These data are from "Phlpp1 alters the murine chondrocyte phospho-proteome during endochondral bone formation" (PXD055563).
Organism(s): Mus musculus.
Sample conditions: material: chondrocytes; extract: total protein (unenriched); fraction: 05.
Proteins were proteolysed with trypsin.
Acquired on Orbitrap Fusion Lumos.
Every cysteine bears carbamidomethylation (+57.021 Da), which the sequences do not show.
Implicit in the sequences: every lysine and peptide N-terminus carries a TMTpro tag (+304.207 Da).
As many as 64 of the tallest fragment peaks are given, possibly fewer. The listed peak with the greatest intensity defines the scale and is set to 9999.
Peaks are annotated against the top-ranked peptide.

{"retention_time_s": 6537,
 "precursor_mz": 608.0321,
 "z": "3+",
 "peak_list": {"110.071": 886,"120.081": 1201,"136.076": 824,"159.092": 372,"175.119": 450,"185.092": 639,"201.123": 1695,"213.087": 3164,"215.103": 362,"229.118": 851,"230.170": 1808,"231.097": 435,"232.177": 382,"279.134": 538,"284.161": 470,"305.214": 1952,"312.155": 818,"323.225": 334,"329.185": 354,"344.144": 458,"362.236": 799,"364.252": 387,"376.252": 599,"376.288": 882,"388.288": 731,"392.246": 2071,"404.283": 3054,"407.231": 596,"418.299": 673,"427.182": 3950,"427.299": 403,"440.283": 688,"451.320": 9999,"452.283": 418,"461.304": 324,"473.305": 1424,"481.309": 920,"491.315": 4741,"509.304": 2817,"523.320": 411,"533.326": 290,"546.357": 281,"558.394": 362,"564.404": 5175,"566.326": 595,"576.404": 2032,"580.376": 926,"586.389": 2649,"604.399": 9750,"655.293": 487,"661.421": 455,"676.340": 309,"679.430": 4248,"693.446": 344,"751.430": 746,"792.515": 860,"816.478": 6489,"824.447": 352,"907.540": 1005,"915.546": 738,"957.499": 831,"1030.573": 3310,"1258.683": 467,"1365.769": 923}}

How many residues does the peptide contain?
Its length is 11 residues.

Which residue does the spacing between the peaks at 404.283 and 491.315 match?
Observed difference: 87.032. Matching residue: serine (S). Residue mass: 87.032.

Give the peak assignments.
451.320  y1
564.404  y2
679.430  y3
792.515  y4
907.540  y5
404.283  b1
491.315  b2
604.399  b3
816.478  b5
915.546  b6
1030.573  b7
1258.683  b9
661.421  y3-H2O
473.305  b2-H2O
586.389  b3-H2O
376.288  a1
576.404  a3
185.092  internal PD-CO
201.123  internal SL
213.087  internal PD
215.103  internal DV
229.118  internal DL
312.155  internal PDV
344.144  internal DLD
427.182  internal PDVD
655.293  internal PDVDLD
305.214  cleaved tag

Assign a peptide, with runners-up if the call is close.
  VSLPDVDLDLK [0.99]

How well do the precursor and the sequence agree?
Theory gives m/z 608.0321; the error is then 0.0 ppm.

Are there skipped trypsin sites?
Count: 0.

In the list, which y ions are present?
y1, y2, y3, y4 and y5.

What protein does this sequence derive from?
AHNAK nucleoprotein (Ahnak, E9Q616), residues 1066 to 1076.